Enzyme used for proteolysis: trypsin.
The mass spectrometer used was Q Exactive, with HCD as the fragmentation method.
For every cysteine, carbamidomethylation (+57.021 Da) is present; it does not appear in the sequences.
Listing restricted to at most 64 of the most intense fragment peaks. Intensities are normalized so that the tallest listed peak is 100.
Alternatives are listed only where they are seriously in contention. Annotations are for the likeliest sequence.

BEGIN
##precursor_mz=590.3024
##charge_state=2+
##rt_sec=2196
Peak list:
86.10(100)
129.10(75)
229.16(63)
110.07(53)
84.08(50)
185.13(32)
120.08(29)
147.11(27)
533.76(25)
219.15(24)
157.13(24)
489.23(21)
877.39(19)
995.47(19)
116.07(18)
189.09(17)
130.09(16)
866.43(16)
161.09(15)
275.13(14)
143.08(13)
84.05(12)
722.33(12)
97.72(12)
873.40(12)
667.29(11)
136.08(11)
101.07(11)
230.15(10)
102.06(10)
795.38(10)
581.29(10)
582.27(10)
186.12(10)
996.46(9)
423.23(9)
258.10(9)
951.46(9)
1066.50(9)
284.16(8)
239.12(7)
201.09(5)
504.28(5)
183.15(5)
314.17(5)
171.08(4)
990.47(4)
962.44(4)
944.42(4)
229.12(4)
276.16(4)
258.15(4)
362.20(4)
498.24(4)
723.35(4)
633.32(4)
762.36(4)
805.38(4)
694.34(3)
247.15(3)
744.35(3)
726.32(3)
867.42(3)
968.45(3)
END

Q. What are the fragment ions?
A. 147.11 (y1 +K) | 276.16 (y2 +E) | 423.23 (y3 +F) | 667.29 (y5 +ED) | 795.38 (y6 +K) | 866.43 (y7 +A) | 995.47 (y8 +E) | 498.24 (y8++) | 1066.50 (y9 +A) | 533.76 (y9++) | 185.13 (b2 +IA) | 314.17 (b3 +E) | 129.10 (y1-H2O) | 130.09 (y1-NH3) | 258.15 (y2-H2O) | 489.23 (y8-H2O++) | 157.13 (a2) | 581.29 (parent-H2O++) | 84.05 (imm E-H2O) | 84.08 (imm K-NH3) | 86.10 (imm L/I) | 102.06 (imm E) | 120.08 (imm F)

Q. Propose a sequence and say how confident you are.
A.
#1 IAEAKEDFEK (confidence 99%)